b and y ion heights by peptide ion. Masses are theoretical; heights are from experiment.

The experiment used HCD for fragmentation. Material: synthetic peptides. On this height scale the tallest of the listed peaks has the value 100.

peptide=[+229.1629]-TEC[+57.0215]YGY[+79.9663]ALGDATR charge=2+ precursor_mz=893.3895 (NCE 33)
175.119 36 y1
276.167 9 y2
331.218 21 b1
347.204 100 y3
460.260 32 b2
462.231 10 y4
502.216 4 y9^2
519.252 15 y5
620.291 19 b3
632.336 7 y6
703.373 9 y7
783.354 15 b4
840.376 16 b5
946.403 5 y8
1003.424 17 y9
1083.406 14 b6
1154.443 18 b7
1166.488 14 y10
1267.527 15 b8
1326.518 10 y11
1439.575 38 b10
1455.561 7 y12
1510.612 5 b11
1611.660 8 b12

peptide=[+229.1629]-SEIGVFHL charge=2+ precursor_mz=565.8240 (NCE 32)
132.102 1 y1
269.161 70 y2
317.202 2 b1
416.229 15 y3
446.245 8 b2
500.277 41 b7^2
559.329 8 b3
572.319 2 y5
616.350 32 b4
685.403 2 y6
715.419 80 b5
862.487 100 b6

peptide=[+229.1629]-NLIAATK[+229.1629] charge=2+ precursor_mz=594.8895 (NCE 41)
344.213 100 b1
376.276 42 y1
457.297 96 b2
477.323 40 y2
548.361 46 y3
570.381 73 b3
619.398 74 y4
641.418 44 b4
712.456 28 b5
732.482 36 y5
813.503 9 b6
845.566 15 y6

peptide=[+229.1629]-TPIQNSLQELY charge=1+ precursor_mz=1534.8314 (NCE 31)
331.218 52 b1
541.355 36 b3
669.413 42 b4
783.456 44 b5
870.488 61 b6
983.572 47 b7
1111.631 58 b8
1204.621 11 y10
1240.673 100 b9
1353.758 56 b10

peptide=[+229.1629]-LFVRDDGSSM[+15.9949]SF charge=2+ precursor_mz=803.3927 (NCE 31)
166.086 6 y1
253.118 10 y2
343.254 10 b1
400.154 2 y3
488.277 100 b6^2
490.323 6 b2
516.787 3 b7^2
560.303 2 b8^2
589.391 4 b3
603.819 6 b9^2
631.239 2 y6
677.337 10 b10^2
860.519 5 b5
975.546 12 b6
1119.600 2 b8
1206.632 4 b9
1263.531 5 y11
1353.667 3 b10

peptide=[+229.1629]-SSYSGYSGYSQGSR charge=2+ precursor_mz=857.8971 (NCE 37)
175.119 100 y1
262.151 9 y2
317.202 35 b1
319.172 13 y3
404.234 39 b2
447.231 10 y4
534.263 17 y5
567.298 25 b3
654.330 27 b4
711.351 34 b5
754.348 10 y7
841.380 26 y8
874.414 30 b6
961.446 16 b7
1004.443 10 y9
1018.468 46 b8
1061.465 23 y10
1148.497 41 y11
1181.531 17 b9
1398.592 23 y13
1540.675 20 b13

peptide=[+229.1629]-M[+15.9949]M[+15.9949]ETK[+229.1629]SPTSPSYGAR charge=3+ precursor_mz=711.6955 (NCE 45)
175.119 100 y1
246.156 6 y2
303.178 15 y3
377.206 7 b1
466.241 18 y4
553.273 9 y5
599.814 2 b6^2
650.326 56 y6
690.378 52 y11^2
737.358 42 y7
740.901 18 y12^2
805.423 11 y13^2
838.405 19 y8
935.458 90 y9
1022.490 51 y10
1111.589 3 b5
1198.621 3 b6

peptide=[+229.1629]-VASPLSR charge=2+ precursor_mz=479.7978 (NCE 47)
175.119 65 y1
262.151 6 y2
280.164 6 y5^2
329.239 23 b1
400.276 35 b2
472.288 14 y4
487.308 100 b3
559.320 6 y5
584.361 3 b4
630.357 14 y6
697.445 6 b5

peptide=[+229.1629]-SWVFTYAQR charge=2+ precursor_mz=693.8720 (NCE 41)
175.119 100 y1
303.178 14 y2
317.202 80 b1
374.215 15 y3
503.282 83 b2
537.278 15 y4
602.350 99 b3
638.326 16 y5
749.418 58 b4
785.394 25 y6
850.466 48 b5
884.462 20 y7
1013.529 7 b6
1070.542 8 y8

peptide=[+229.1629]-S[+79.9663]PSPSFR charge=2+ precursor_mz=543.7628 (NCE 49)
175.119 100 y1
253.640 1 y4^2
322.187 14 y2
397.169 20 b1
409.219 5 y3
506.272 36 y4
593.304 14 y5
690.357 34 y6

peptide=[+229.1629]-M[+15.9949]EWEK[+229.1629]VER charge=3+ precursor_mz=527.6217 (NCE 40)
175.119 100 y1
304.162 6 y2
377.206 3 b1
380.748 22 y4^2
403.230 7 y3
445.269 5 y5^2
538.309 33 y6^2
589.818 6 b5^2
602.830 30 y7^2
639.352 4 b6^2
692.328 2 b3
703.873 1 b7^2
760.488 4 y4
889.530 5 y5
1075.610 3 y6

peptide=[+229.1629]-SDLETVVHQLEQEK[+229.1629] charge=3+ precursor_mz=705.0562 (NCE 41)
317.202 5 b1
376.276 49 y1
432.229 38 b2
505.318 29 y2
545.313 24 b3
555.803 12 b8^2
570.814 5 y7^2
619.833 12 b9^2
633.377 32 y3
674.356 57 b4
676.375 4 b10^2
740.896 1 b11^2
762.419 42 y4
775.404 100 b5
874.472 83 b6
875.504 66 y5
973.540 63 b7
1003.562 16 y6
1110.599 2 b8
1140.621 8 y7
1239.689 2 y8

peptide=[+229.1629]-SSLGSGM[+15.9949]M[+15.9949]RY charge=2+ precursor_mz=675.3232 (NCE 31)
317.202 100 b1
517.318 100 b3
584.786 100 b9^2
661.372 50 b5
718.393 100 b6
865.429 50 b7

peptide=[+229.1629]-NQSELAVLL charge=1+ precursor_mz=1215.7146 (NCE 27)
344.213 4 b1
472.272 7 b2
559.304 6 b3
688.346 21 b4
801.430 31 b5
872.468 61 b6
971.536 100 b7
1084.620 69 b8